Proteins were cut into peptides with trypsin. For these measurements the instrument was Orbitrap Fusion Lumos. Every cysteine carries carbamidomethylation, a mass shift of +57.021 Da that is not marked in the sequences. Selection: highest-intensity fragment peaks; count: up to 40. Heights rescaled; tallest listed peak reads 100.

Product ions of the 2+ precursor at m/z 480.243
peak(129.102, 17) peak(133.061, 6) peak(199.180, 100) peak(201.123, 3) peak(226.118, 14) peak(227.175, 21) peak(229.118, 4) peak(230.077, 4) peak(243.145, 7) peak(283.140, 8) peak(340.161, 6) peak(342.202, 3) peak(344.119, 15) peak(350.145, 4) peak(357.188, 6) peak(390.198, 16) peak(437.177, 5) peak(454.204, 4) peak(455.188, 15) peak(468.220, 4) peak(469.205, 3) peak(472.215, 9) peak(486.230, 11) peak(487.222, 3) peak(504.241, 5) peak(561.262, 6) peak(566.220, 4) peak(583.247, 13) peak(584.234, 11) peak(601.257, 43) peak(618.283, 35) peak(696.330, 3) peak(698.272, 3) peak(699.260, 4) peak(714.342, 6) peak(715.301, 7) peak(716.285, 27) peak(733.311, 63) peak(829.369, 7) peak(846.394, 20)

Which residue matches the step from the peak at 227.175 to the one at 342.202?
With a residue mass of 115.027, aspartate (D) matches the gap of 115.027.

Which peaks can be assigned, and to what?
199.180 a2; 733.311 y7; 601.257 y6-NH3; 618.283 y6; 716.285 y7-NH3; 227.175 b2; 846.394 y8; 390.198 y3; 344.119 DGGN internal; 486.230 y4-H2O; 829.369 y8-NH3; 715.301 y7-H2O; 243.145 NK internal; 133.061 y1; 561.262 y5; 357.188 GGNK internal; 504.241 y4; 230.077 DGG internal; 229.118 LD internal; 342.202 b3; 201.123 LD-CO internal

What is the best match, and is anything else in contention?
ILDGGNKEN
Confidence: 99%